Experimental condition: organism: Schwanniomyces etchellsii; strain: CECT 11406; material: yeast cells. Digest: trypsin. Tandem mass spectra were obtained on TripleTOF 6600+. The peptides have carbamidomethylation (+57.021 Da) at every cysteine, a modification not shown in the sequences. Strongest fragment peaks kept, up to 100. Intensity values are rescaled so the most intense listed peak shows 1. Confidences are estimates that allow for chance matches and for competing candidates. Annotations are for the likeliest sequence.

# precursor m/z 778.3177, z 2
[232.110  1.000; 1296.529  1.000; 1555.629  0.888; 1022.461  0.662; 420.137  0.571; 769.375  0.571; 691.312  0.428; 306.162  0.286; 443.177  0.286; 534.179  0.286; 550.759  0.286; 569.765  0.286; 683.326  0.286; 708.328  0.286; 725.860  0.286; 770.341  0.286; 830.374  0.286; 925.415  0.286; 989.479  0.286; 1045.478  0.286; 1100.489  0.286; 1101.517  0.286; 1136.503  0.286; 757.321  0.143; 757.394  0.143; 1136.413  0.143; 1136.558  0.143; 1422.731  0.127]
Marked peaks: 232.110 = a2, 420.137 = b3, 534.179 = b4, 925.415 = y7, 1022.461 = y8, 1136.413 = b9, 1136.503 = y9, 1296.529 = y10, 1555.629 = parent
Peptide: CVCNPNEDFSWK (90%)
Mods: only the fixed ones | Formula: C66H94N18O22S2 | Cleavages seen: 5 of 11 | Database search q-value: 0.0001 | Observed mass: 1554.621 Da